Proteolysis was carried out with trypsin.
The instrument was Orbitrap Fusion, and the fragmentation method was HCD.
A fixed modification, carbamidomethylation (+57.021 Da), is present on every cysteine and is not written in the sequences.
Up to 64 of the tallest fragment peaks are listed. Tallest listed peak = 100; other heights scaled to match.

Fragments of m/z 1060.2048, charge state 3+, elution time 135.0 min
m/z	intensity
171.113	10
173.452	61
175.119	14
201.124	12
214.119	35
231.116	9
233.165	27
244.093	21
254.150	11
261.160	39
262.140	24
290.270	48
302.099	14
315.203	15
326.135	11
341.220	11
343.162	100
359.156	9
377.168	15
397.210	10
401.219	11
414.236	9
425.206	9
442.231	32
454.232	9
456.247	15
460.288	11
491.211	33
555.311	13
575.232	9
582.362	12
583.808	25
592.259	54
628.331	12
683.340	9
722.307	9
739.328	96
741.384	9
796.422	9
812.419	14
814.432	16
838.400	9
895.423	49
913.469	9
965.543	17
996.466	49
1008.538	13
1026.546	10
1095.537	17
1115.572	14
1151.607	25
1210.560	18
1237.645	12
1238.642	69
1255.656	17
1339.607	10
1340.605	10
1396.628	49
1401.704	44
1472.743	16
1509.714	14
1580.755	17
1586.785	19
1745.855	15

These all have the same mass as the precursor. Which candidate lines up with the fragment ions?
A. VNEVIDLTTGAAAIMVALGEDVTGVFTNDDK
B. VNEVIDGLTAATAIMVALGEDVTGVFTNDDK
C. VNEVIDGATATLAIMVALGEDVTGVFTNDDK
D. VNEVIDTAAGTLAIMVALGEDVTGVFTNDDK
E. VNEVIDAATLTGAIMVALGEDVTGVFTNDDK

Best fit: E
Matched fragment ions of the b and y series: 19 for A, 19 for B, 19 for C, 20 for D and 23 for E.

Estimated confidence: 99%
Annotation: 343.16 b3; 739.33 y6; 592.26 y5; 1396.63 y13; 895.42 y8; 996.47 y9; 214.12 b2; 491.21 y4; 442.23 b4; 262.14 y2; 244.09 internal NE; 1210.56 y11; 1255.66 b13; 1580.76 y15; 1095.54 y10; 377.17 y3; 456.25 internal NEVI; 812.42 b8; 1509.71 y14; 302.10 internal GED; 555.31 b5; 1008.54 b10-H2O; 201.12 internal VT; 1237.65 b13-H2O; 326.14 b3-NH3; 341.22 internal VALG; 1340.61 y12 M+1; 1339.61 y12; 1026.55 b10; 171.11 internal VA; 425.21 b4-NH3; 913.47 b9; 722.31 y6-NH3; 575.23 y5-NH3; 414.24 a4; 838.40 y7; 741.38 b7; 359.16 y3-H2O; 231.12 internal MV
Probable second peptide in the scan: LFISANAYSGESGTIFSVVR, 2+, precursor 1059.55. Ions: 175.12 y1; 261.16 b2; 460.29 y4; 965.54 y9; 1151.61 y11; 1238.64 y12; 1401.70 y13; 1472.74 y14; 1586.79 y15; 1745.86 b17